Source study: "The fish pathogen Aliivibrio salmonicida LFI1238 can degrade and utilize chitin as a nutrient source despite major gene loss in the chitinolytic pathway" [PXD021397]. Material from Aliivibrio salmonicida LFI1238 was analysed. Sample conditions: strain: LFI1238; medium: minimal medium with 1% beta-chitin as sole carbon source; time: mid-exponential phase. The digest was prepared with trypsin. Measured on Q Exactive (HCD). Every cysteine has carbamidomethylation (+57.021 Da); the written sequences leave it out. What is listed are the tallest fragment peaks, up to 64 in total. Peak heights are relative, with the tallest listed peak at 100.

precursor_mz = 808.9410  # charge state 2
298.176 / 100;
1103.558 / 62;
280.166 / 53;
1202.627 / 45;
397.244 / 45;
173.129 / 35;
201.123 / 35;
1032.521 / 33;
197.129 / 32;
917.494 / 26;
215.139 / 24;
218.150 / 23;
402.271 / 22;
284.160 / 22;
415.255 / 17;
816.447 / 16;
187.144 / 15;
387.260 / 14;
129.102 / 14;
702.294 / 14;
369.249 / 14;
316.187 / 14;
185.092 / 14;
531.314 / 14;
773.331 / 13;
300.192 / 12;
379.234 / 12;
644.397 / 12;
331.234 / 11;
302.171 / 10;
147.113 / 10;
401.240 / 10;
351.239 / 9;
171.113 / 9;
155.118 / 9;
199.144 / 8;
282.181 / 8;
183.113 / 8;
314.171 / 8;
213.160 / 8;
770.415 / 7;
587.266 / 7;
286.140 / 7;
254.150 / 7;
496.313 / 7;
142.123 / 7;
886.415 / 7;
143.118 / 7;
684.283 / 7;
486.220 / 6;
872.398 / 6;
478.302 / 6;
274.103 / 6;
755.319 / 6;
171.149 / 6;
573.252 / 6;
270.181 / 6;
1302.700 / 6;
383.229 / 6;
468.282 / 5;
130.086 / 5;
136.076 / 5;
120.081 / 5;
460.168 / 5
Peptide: LTTVVADTGDIEAIAK (confident, 99%)
Mods: none
Monoisotopic mass: 1615.8669 Da
Precursor mass error: +0.4 ppm
Bonds covered: 13 of 15
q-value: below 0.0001
From protein: Transaldolase (tal, B6ERE2)
Protein positions: 11-26
Taxon: Aliivibrio salmonicida
Order not fixed by the main ion series: L1-T2, G9-D10
Peak identities: 147.113: y(1), 218.150: y(2), 331.234: y(3), 402.271: y(4), 531.314: y(5), 644.397: y(6), 816.447: y(8), 917.494: y(9), 1032.521: y(10), 1103.558: y(11), 1202.627: y(12), 215.139: b(2), 316.187: b(3), 415.255: b(4), 129.102: y(1)-H2O, 130.086: y(1)-NH3, 201.123: y(2)-NH3, 197.129: b(2)-H2O, 298.176: b(3)-H2O, 397.244: b(4)-H2O, 496.313: b(5)-H2O, 187.144: a(2), 387.260: a(4), 143.118: int VA-CO, 171.113: int VA, 171.149: int VV-CO, 199.144: int VV, 270.181: int VVA, 274.103: int DTG, 282.181: int TVV-H2O, 284.160: int TTV-H2O, 286.140: int VAD, 300.192: int TVV, 302.171: int TTV, 314.171: int IEA, 401.240: int TTVV